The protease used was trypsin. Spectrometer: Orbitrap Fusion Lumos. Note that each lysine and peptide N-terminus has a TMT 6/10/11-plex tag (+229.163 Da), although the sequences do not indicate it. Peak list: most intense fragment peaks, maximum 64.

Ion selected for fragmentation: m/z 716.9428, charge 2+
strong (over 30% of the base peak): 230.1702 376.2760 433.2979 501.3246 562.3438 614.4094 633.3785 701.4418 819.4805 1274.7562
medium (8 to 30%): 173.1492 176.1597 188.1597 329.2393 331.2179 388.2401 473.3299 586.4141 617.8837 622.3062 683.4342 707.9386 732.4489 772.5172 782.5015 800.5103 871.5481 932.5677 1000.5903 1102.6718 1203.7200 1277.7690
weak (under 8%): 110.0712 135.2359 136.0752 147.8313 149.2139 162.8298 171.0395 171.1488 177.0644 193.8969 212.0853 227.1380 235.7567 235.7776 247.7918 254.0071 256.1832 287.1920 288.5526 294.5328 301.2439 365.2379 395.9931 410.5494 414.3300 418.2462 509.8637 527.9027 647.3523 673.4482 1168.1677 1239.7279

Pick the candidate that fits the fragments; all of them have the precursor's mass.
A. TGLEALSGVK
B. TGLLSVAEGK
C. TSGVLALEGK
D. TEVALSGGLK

The peptide is TGLLSVAEGK (B).

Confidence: secure, 99%
Annotated peaks: 376.28: y1, 433.30: y2, 562.34: y3, 633.38: y4, 732.45: y5, 819.48: y6, 932.57: y7, 1102.67: y9, 331.22: b1, 388.24: b2, 501.32: b3, 614.41: b4, 701.44: b5, 800.51: b6, 871.55: b7, 1000.59: b8, 683.43: b5-18, 782.50: b6-18, 473.33: a3, 586.41: a4, 673.45: a5, 772.52: a6, 707.94: prec-18^2, 230.17: tag ion